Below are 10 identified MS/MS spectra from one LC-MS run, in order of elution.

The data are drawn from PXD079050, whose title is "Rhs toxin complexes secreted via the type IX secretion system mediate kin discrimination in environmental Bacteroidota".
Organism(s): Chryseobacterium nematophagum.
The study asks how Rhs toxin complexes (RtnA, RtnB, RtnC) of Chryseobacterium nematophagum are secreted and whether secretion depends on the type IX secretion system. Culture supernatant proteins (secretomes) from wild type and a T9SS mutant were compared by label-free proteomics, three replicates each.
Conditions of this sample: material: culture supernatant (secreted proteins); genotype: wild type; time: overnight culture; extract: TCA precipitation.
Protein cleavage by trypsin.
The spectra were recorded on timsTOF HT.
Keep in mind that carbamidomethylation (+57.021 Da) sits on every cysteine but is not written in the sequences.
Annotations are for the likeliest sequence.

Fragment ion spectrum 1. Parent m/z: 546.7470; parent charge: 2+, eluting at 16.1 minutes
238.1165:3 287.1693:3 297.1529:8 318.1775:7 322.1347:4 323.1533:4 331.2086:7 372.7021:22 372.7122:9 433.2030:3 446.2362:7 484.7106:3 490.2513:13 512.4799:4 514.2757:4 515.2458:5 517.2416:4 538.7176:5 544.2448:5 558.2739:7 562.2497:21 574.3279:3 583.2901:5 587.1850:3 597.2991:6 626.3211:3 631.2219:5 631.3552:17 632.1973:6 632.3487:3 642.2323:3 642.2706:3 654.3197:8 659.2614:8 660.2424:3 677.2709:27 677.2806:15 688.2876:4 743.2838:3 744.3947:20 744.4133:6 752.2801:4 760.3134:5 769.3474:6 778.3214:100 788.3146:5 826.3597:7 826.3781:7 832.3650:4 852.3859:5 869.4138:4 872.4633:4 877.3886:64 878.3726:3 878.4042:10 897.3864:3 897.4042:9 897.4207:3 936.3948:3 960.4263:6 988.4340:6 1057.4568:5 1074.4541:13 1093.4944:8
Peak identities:
  287.1693 a3
  297.1529 b3-H2O
  318.1775 y3
  433.2030 y4
  562.2497 y5
  642.2706 b6-H2O
  659.2614 y6-H2O
  660.2424 y6-NH3
  677.2709 y6
  760.3134 y7-H2O
  778.3214 y7
  877.3886 y8
  960.4263 y9-H2O
Candidate: NTVTDEDGNK (prob. 99%)
Modified residues: none | Formula: C42H69N13O21 | Neutral mass: 1091.479 Da

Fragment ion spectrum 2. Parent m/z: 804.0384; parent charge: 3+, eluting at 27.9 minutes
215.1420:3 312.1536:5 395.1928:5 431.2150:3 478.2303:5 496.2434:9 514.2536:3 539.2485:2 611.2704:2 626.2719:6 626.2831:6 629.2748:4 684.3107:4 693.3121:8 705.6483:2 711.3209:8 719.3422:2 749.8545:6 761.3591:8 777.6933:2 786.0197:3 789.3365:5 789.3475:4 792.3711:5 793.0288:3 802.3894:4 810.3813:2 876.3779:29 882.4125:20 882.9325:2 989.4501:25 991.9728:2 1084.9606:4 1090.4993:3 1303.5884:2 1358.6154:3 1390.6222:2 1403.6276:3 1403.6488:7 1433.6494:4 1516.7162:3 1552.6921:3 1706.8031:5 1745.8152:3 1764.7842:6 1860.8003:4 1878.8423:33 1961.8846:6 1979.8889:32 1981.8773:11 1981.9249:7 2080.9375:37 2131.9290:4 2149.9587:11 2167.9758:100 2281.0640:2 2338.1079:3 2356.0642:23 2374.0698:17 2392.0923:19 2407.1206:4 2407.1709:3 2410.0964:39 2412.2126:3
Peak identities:
  215.1420 a2
  312.1536 b3-H2O
  431.2150 b4
  514.2536 b5-H2O
  539.2485 y4
  626.2831 y5
  629.2748 b6-H2O
  711.3209 b14²⁺
  761.3591 y13²⁺
  789.3365 y6
  802.3894 b16-H2O²⁺
  876.3779 y7
  882.4125 y16²⁺
  989.4501 y8
  1090.4993 y9
  1303.5884 b13-NH3
  1403.6276 b14-H2O
  1516.7162 b15-H2O
  1706.8031 y15
  1745.8152 y16-H2O
  1878.8423 y17
  1961.8846 y18-H2O
  1979.8889 y18
  2080.9375 y19
  2131.9290 b20-H2O
  2149.9587 b20
  2167.9758 y20
  2281.0640 y21
  2410.0964 precursor
Candidate: ELSTTDGGQSTDKTISYSYDNK (prob. 99%)
Modified residues: none | Formula: C100H156N26O43 | Protein match: Teneurin-like YD-shell domain-containing protein (D1632_10710, A0A3M7LBY0) | Neutral mass: 2409.093 Da

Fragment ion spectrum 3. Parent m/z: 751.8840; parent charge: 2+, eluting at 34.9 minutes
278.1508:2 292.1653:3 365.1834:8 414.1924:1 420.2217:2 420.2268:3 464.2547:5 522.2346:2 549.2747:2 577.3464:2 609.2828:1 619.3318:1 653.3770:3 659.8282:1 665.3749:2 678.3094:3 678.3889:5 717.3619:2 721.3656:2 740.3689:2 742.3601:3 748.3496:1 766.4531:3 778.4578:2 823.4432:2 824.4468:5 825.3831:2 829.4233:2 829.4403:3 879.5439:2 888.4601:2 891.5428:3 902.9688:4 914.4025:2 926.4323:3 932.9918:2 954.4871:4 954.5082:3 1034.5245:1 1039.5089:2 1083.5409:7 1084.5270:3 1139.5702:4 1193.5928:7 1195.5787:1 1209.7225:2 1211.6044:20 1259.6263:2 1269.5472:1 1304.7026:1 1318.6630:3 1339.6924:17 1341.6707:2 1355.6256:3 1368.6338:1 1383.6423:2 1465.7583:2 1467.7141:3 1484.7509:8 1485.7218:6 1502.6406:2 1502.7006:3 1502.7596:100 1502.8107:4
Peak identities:
  278.1508 y2
  292.1653 b2
  365.1834 y3
  420.2217 b3
  464.2547 y4
  549.2747 b4
  577.3464 y5
  678.3094 b5
  678.3889 y6
  825.3831 b6
  926.4323 b7
  954.4871 y8
  1039.5089 b8
  1083.5409 y9
  1193.5928 y10-H2O
  1211.6044 y10
  1339.6924 y11
  1502.7596 precursor
Candidate: YKQEEFTIVSMK (prob. 99%)
Modified residues: none | Formula: C68H107N15O21S | Protein match: Aspartate-semialdehyde dehydrogenase (asd, A0A3M7TC53) | Neutral mass: 1501.753 Da

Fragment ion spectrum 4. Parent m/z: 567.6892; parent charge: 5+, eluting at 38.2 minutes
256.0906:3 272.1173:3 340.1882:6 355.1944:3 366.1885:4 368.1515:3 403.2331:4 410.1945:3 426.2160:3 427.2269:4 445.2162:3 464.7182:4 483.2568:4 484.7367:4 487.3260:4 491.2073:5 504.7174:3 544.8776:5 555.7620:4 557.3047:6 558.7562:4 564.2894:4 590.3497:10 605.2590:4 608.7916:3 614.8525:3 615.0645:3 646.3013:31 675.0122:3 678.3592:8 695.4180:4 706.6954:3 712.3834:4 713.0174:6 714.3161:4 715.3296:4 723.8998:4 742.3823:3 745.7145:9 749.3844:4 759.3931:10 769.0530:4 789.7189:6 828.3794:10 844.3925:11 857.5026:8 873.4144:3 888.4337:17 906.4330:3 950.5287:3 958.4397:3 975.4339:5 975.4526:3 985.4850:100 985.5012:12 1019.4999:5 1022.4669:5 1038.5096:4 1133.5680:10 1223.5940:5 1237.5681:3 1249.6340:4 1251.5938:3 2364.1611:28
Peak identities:
  340.1882 int. PEI
  426.2160 y3
  484.7367 y8-NH3²⁺
  557.3047 y9²⁺
  564.2894 precursor-NH3⁵⁺
  646.3013 y5
  749.3844 b21³⁺
  759.3931 y6
  888.4337 y7
  985.4850 y8
  1038.5096 b19²⁺
  1223.5940 b12-H2O
  2364.1611 y20
Candidate: VASNVMVDRPDGGFYLKPEIGYHNR (prob. 90%)
Modified residues: none | Formula: C126H192N36O37S | Neutral mass: 2833.410 Da

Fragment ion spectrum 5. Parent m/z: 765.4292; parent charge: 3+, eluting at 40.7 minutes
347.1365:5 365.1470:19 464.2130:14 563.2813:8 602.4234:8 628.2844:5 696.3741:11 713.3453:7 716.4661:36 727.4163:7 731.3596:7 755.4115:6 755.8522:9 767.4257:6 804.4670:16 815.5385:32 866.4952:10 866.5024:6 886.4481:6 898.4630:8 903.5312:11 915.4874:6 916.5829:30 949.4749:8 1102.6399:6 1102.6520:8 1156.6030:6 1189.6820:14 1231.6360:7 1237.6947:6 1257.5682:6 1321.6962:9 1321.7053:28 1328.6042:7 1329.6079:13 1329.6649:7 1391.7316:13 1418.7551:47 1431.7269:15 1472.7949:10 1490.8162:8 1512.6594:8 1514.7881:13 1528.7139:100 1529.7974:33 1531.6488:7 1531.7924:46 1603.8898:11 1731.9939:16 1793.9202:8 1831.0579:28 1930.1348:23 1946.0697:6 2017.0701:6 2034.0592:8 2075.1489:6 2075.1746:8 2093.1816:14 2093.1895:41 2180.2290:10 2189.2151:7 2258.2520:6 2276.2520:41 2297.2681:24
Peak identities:
  347.1365 b3-H2O
  365.1470 b3
  464.2130 b4
  563.2813 b5
  602.4234 y5
  696.3741 y13²⁺
  716.4661 y6
  727.4163 y20³⁺
  731.3596 b14-H2O²⁺
  804.4670 b7
  815.5385 y7
  866.4952 y16²⁺
  903.5312 b8
  916.5829 y8
  1102.6520 y10
  1189.6820 y11
  1231.6360 b12-H2O
  1391.7316 y13
  1472.7949 y14-H2O
  1490.8162 y14
  1603.8898 y15
  1731.9939 y16
  1793.9202 b17
  1831.0579 y17
  1930.1348 y18
  2017.0701 b19-H2O
  2075.1746 y19-H2O
  2093.1816 y19
  2180.2290 y20
Candidate: NSYVVKIVSDSGETVNTKILK (prob. 99%)
Modified residues: none | Formula: C101H172N26O34 | Neutral mass: 2293.266 Da

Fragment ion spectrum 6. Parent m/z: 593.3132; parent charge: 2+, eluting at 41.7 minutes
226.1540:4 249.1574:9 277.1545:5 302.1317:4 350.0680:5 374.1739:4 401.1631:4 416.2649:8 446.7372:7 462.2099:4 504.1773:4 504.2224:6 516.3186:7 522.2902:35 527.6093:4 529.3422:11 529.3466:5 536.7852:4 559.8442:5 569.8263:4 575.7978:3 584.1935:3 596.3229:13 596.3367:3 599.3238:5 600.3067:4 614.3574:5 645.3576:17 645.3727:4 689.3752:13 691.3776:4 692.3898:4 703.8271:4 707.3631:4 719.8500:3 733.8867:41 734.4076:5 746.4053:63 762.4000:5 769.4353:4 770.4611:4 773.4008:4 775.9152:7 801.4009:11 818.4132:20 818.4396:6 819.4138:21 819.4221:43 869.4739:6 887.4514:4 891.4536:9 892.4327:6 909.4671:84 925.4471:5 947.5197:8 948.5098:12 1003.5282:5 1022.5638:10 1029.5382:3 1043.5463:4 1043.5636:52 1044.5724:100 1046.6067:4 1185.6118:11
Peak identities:
  249.1574 a2
  277.1545 b2
  516.3186 y4
  645.3576 y5
  746.4053 y6
  891.4536 y7-H2O
  892.4327 y7-NH3
  909.4671 y7
  1022.5638 y8
  1185.6118 precursor
Candidate: YLYTEDLIR (prob. 99%)
Modified residues: none | Formula: C55H84N12O17 | Protein match: RHS repeat protein (D1632_05405, A0A3M7LE61) | Neutral mass: 1184.612 Da

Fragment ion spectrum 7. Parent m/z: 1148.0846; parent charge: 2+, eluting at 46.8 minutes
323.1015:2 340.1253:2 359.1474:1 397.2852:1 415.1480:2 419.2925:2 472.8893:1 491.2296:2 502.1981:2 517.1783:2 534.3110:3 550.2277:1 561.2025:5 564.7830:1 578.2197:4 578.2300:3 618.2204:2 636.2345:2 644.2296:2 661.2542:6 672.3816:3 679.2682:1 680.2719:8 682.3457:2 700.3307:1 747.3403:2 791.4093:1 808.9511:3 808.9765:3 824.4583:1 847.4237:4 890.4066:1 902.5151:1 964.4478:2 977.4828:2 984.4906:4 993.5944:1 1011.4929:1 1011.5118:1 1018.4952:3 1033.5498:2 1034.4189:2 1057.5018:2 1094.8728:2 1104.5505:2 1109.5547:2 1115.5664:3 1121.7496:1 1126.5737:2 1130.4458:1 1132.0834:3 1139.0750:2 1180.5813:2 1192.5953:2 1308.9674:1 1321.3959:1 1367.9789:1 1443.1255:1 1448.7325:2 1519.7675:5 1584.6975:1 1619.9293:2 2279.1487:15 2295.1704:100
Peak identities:
  340.1253 b3-H2O
  550.2277 a5
  578.2197 b5
  661.2542 b6-H2O
  679.2682 b6
  808.9511 y15²⁺
  847.4237 y8
  984.4906 b9-H2O
  1033.5498 y19²⁺
  1109.5547 y10
  1115.5664 b10
  1139.0750 precursor-H2O²⁺
  1180.5813 y11
  1448.7325 b13
Candidate: NDQGYTPLILAVYNNSDKAAK (prob. 90%)
Modified residues: none | Formula: C101H159N27O34 | Neutral mass: 2294.155 Da

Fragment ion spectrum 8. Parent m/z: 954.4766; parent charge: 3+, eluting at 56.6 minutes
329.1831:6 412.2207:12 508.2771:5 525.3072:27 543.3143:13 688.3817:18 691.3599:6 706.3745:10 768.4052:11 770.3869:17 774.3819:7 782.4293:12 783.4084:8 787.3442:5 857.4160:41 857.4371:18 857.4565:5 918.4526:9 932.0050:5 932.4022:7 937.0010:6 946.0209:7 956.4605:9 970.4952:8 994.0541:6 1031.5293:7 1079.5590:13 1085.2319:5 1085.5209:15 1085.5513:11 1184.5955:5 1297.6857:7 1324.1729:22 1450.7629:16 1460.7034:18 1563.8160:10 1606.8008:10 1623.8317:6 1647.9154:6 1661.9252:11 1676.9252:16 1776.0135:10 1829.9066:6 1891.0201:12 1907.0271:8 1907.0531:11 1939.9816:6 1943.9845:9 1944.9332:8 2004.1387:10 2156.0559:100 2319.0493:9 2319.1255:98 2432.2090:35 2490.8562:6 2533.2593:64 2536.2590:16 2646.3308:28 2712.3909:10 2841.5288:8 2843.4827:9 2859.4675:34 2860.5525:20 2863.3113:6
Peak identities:
  329.1831 b3
  412.2207 b4-H2O
  525.3072 b5-H2O
  543.3143 b5
  706.3745 b6
  918.4526 y8
  1031.5293 y9
  1085.5513 b10
  1829.9066 y16-H2O
  1943.9845 b17
  1944.9332 y17
  2156.0559 y19
  2319.1255 y20
  2432.2090 y21
  2533.2593 y22
  2646.3308 y23
Candidate: NTITIYPNPAQNEFNIIFPTHTMGK (prob. 90%)
Modified residues: none | Formula: C130H197N33O38S | Protein match: T9SS C-terminal target domain-containing protein (D1632_08930, A0A3M7LCC8) | Neutral mass: 2860.408 Da

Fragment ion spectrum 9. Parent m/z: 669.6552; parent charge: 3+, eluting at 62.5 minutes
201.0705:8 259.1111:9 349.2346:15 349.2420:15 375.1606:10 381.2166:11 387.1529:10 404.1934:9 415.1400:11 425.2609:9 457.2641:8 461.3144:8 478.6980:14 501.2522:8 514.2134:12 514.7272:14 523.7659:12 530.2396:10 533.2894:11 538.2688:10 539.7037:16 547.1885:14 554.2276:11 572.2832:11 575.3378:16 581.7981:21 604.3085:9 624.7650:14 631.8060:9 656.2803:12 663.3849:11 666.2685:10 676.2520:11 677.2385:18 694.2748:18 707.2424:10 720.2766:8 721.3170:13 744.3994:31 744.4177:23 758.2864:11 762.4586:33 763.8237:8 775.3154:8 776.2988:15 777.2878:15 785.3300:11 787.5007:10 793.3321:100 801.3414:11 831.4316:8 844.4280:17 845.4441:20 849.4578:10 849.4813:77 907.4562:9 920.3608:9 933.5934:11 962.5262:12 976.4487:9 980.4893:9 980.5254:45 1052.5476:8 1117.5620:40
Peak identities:
  404.1934 int. ANAF
  547.1885 b5
  663.3849 y6
  666.2685 a6
  676.2520 b6-H2O
  677.2385 b6-NH3
  694.2748 b6
  762.4586 y7
  775.3154 b7-H2O
  776.2988 b7-NH3
  793.3321 b7
  849.4813 y8
  962.5262 y9-H2O
  980.5254 y9
Candidate: NQCSGFVYAMSVANAFIK (prob. 90%)
Modified residues: only the fixed ones | Formula: C89H135N23O26S2 | Protein match: Beta-ketoacyl-[acyl-carrier-protein] synthase III (fabH, A0A3M7TEI9) | Neutral mass: 2005.944 Da

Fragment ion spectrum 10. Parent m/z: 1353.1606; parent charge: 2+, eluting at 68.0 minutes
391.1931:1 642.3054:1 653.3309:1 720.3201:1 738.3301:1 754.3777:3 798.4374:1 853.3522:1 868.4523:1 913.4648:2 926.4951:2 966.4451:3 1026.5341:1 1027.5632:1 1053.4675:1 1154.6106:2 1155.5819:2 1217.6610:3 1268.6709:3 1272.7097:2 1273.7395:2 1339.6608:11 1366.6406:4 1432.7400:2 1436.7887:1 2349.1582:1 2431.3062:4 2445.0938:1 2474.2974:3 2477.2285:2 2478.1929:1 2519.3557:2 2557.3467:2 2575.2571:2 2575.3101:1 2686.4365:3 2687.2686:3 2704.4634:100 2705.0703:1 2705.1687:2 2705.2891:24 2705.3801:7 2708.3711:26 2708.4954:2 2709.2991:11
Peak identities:
  391.1931 y3
  653.3309 y5
  720.3201 b7-H2O
  738.3301 b7
  754.3777 y6
  853.3522 b8
  966.4451 b9
  1053.4675 b10
  1339.6608 y11
  1366.6406 b13
  2705.2891 precursor
Candidate: SSTTDFVDISEAIPNNFLTYVTDR (prob. 90%)
Modified residues: none | Formula: C119H181N29O43 | Protein match: RHS repeat protein (D1632_16580, A0A3M7L7E0) | Neutral mass: 2704.307 Da
Likely also present: LASPSTQLDIQIYPNPVTEILYVK (2+), giving b8 798.4374, b9 913.4648, b11 1154.6106, y21 2431.3062